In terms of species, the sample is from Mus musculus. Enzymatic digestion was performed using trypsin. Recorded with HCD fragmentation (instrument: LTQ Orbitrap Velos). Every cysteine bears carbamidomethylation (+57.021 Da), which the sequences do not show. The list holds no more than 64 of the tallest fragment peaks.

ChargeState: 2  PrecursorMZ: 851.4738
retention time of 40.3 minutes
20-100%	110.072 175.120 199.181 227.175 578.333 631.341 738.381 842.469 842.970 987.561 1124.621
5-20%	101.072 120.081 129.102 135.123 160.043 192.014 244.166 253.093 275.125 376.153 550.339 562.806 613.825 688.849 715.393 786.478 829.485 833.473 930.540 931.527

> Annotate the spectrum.
175.12,y1 +R
829.49,y7
930.54,y8 +T
987.56,y9 +G
1124.62,y10 +H
562.81,y10++
631.34,y11++ +H
688.85,y12++ +D
738.38,y13++ +V
227.18,b2 +LI
578.33,b5 +VDH
715.39,b6 +H
199.18,a2
550.34,a5
842.47,precursor-H2O++
842.97,precursor-NH3++
253.09,internal-DH
275.13,internal-HH
101.07,immonium Q
110.07,immonium H

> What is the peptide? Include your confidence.
LIVDHHGTAQLQTLR, probability 99%

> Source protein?
Integrator complex subunit 3 (Ints3, Q7TPD0), residues 214 to 228.